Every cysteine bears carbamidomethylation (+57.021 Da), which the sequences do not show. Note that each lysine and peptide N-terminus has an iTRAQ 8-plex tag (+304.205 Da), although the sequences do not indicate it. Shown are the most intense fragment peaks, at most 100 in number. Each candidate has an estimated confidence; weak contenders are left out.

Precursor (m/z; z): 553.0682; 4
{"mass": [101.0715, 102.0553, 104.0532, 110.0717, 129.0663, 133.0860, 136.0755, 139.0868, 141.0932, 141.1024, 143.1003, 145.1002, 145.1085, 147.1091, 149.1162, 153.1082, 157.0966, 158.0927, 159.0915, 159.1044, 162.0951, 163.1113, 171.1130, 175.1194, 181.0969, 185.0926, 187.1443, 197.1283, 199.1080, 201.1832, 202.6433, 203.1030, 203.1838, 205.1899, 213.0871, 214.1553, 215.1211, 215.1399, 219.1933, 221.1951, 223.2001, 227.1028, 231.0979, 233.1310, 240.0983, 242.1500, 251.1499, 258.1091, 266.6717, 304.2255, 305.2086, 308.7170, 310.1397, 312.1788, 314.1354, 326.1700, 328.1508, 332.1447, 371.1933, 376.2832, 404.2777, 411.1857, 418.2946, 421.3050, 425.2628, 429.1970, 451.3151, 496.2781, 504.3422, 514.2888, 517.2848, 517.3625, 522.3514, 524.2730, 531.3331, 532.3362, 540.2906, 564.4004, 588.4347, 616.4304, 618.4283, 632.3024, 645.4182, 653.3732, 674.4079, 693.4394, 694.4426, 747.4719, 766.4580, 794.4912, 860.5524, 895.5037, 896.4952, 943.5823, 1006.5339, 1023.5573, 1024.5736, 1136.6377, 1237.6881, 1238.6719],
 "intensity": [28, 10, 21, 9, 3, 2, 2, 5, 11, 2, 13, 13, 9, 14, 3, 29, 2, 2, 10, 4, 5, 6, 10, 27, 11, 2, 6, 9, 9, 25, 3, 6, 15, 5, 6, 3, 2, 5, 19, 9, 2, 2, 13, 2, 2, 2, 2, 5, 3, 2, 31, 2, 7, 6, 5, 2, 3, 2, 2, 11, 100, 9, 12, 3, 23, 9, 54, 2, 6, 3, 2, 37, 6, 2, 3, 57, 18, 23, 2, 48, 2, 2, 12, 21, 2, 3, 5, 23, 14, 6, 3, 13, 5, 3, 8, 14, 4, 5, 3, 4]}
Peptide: VQLPTETLQELLDLHR
Chance of being right: 0.99
Formula: C91[13C]7H165N26[15N]O30
Theoretical neutral mass: 2208.2421 Da
Share of listed intensity explained: 39%
Neutral mass: 2208.244 Da
Order not shown by the fragments: P4-E6
Peak identities: 101.0715 [Q immonium], 102.0553 [E immonium], 110.0717 [H immonium], 158.0927 [y1-NH3], 175.1194 [y1], 310.1397 [int PTE-H2O], 312.1788 [y2], 314.1354 [int TET-H2O], 328.1508 [int PTE], 332.1447 [int TET], 371.1933 [int LQE], 376.2832 [a1], 404.2777 [b1], 425.2628 [y3], 429.1970 [int PTET], 504.3422 [a2], 532.3362 [b2], 540.2906 [y4], 645.4182 [b3], 653.3732 [y5], 766.4580 [y6], 895.5037 [y7], 1006.5339 [y8-NH3], 1023.5573 [y8], 1136.6377 [y9], 1237.6881 [y10]

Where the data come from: Sample species: Homo sapiens. Recorded for this sample: material: uterosacral ligament connective tissue. Protein cleavage by trypsin. Acquisition instrument: Q Exactive.